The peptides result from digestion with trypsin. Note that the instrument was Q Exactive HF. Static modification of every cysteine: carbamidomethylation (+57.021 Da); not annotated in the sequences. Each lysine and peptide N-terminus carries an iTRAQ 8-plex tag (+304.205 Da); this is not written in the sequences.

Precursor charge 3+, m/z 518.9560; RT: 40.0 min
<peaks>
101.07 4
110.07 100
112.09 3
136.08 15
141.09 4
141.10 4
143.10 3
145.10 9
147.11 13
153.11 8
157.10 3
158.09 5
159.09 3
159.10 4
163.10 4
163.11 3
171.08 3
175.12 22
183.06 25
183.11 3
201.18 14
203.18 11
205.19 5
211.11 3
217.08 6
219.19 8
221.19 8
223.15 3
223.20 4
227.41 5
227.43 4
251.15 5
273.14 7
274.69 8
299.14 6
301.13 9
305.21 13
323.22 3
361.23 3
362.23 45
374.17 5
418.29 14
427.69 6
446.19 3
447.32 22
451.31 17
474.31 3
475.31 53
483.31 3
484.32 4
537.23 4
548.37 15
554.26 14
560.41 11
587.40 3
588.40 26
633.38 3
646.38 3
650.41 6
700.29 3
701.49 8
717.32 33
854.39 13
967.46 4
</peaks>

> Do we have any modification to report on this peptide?
No, none to report.

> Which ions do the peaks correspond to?
y1+ 175.12, y4+ 554.26, y5+ 717.32, y6+ 854.39, y6++ 427.69, y7+ 967.46, b1+ 362.23, b2+ 475.31, b3+ 588.40, b4+ 701.49, y1-NH3+ 158.09, y3-NH3+ 374.17, y4-NH3+ 537.23, y5-NH3+ 700.29, a2+ 447.32, a3+ 560.41, int. SE 217.08, int. LH-CO 223.15, int. LH 251.15, int. HY-CO 273.14, int. HY 301.13, imm H 110.07, imm R-NH3 112.09, imm Y 136.08

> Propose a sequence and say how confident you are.
GLILHYYSER
Confidence in the match: very high
Close rivals: none close

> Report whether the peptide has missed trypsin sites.
Zero missed sites.

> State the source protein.
Guanylate cyclase soluble subunit beta-1 (GUCY1B1, A0A452FAW8), residues 130 to 139 (not unique: other genes encoding it, 2).

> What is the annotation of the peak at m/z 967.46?
You are looking at y7+ at m/z 967.46, which corresponds to the last 7 residues (LHYYSER), charge 1+.

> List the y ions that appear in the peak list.
y1, y4, y5, y6 and y7.